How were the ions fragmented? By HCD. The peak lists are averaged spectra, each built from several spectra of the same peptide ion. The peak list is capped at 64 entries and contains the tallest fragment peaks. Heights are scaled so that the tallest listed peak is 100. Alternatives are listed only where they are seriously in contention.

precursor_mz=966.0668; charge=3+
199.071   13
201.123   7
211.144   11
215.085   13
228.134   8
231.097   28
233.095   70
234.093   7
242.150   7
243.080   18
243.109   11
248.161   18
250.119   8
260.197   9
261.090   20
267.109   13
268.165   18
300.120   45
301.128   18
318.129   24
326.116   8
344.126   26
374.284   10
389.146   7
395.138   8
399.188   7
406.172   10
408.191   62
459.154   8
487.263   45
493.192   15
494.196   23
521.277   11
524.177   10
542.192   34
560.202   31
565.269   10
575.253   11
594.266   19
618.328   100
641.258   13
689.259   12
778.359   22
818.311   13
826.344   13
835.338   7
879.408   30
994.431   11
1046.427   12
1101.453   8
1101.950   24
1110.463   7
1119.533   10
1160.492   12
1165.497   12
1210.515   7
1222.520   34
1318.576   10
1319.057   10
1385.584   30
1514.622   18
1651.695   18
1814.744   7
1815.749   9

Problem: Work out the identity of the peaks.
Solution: 248.16 is y2 +TK; 408.19 is y3 +C(cam); 521.28 is y4 +L; 618.33 is y5 +P; 778.36 is y6 +C(cam); 879.41 is y7 +T; 994.43 is y8 +D; 1165.50 is y10 +GN; 1222.52 is y11 +G; 1385.58 is y12 +Y; 1514.62 is y13 +E; 1651.70 is y14 +H; 826.34 is y14^2; 1814.74 is y15 +Y; 1046.43 is y17^2 +NY; 1110.46 is y18^2 +Q; 1210.52 is y20^2 +TV; 261.09 is b2 +EM; 1101.45 is y18-H2O^2; 1101.95 is y18-NH3^2; 243.08 is b2-H2O; 344.13 is b3-H2O; 459.15 is b4-H2O; 560.20 is b5-H2O; 233.10 is a2; 201.12 is internal TV; 211.14 is internal PL; 228.13 is internal VQ; 243.11 is internal QN; 267.11 is internal HE; 300.12 is internal TDT-H2O; 301.13 is internal YH; 318.13 is internal TDT; 406.17 is internal QNY; 1815.75 is y15 isotope

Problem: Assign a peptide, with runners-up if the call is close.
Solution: {"EMTDTVQNYYHEYGGNDTC(cam)PLC(cam)TK": 0.99}

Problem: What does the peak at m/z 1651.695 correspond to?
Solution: Identity of m/z 1651.695: y14 - the last 14 residues (HEYGGNDTCPLCTK), charge 1+.